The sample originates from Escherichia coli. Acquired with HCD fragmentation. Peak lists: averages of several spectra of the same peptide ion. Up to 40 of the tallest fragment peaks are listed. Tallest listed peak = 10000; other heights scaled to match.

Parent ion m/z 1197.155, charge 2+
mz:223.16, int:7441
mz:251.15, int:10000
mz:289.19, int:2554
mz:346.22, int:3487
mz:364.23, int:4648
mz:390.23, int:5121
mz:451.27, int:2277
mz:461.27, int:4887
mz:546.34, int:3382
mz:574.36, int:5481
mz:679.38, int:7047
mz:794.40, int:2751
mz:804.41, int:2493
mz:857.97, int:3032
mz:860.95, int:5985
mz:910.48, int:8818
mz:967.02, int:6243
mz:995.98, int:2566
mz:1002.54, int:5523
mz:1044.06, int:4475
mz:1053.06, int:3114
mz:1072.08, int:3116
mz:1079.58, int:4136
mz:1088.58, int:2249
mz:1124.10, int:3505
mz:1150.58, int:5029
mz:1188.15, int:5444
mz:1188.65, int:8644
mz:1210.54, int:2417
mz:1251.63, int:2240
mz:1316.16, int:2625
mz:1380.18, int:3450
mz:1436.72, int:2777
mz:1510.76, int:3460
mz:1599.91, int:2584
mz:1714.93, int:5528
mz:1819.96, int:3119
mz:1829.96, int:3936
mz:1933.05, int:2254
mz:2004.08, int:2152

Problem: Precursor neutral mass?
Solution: Applying (m/z − 1.00728) × 2 yields 2392.295 Da.

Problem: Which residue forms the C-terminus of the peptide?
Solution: Lysine (K)

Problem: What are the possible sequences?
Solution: HIISIN(+0.98)DLSRDDLNLVLATAAK
Probability: 0.99

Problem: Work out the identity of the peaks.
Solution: 223.16 a2; 251.15 b2; 289.19 y3; 346.22 b3-H2O; 364.23 b3; 390.23 y4; 451.27 b4; 461.27 y5; 546.34 b5-H2O; 574.36 y6; 679.38 b6; 794.40 b7; 804.41 b14++; 857.97 y16++; 860.95 b15++; 910.48 b16++; 967.02 b17++; 1002.54 b18++; 1044.06 b19-H2O++; 1053.06 b19++; 1072.08 y20++; 1079.58 b20-H2O++; 1088.58 b20++; 1124.10 b21++; 1188.15 prec-H2O++; 1188.65 prec-NH3++; 1599.91 y15; 1714.93 y16; 1819.96 b16; 1829.96 y17; 1933.05 b17; 2004.08 b18